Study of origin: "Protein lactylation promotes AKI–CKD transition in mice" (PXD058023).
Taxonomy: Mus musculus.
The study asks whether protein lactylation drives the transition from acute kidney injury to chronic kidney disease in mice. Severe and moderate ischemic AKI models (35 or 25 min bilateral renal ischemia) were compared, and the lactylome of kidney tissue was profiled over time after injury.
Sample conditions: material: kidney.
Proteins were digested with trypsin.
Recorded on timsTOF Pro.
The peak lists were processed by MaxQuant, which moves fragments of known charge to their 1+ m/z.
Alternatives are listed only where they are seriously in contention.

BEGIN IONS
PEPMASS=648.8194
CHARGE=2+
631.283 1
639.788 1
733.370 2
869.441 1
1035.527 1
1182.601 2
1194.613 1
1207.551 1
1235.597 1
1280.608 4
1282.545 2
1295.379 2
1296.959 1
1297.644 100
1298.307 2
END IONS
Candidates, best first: {"YEATVEENK[hydroxyisobutyryl]K": 0.30, "YEATVEENKK[hydroxyisobutyryl]": 0.10}
The fragments leave the site open.
Precursor neutral mass: 1295.624 Da
Peak annotations for the first candidate:
733.370: y5